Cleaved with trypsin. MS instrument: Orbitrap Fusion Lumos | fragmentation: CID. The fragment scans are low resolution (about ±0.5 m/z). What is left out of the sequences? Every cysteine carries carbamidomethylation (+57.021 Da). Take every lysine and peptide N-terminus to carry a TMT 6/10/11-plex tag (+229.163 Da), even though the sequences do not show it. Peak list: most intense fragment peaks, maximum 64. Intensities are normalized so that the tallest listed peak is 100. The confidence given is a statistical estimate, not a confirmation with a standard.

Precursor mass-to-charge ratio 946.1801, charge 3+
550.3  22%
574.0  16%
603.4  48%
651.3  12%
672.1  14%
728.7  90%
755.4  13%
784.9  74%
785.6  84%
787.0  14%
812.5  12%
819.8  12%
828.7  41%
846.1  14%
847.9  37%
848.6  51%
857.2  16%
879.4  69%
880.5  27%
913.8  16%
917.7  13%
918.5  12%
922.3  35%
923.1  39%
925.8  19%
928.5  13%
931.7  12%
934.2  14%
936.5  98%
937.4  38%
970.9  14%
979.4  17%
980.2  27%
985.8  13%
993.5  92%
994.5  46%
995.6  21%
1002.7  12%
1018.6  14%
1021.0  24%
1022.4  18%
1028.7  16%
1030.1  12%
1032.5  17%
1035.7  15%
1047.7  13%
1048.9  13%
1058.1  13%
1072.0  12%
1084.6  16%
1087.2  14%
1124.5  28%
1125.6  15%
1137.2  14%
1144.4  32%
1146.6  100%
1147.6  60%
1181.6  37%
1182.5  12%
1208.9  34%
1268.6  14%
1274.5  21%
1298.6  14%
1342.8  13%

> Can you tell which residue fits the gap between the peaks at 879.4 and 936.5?
Between the peaks lies a gap of 57.1, matching glycine (G), for which the residue mass is 57.0.

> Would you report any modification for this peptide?
None to report.

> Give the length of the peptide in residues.
24 residues in total.

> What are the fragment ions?
  550.3 y4
  651.3 y5
  879.4 y7
  936.5 y8
  993.5 y9
  1124.5 y10
  1181.6 y11
  1268.6 y12
  846.1 y16(2+)
  1021.0 y19(2+)
  603.4 b3
  1047.7 b7
  1146.6 b8
  1342.8 b10
  784.9 b12(2+)
  828.7 b13(2+)
  857.2 b14(2+)
  922.3 b15(2+)
  1144.4 b20(2+)
  1274.5 b22(2+)
  1084.6 b19-H2O(2+)
  880.5 y7 M+1
  937.4 y8 M+1
  994.5 y9 M+1
  1125.6 y10 M+1
  1147.6 b8 M+1
  1182.5 y11 M+1

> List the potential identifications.
1. FILPPSYVPVILSGMGGPMTFIDR, high, 99%

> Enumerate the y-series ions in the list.
y4, y5, y7, y8, y9, y10, y11, y12, y16 and y19.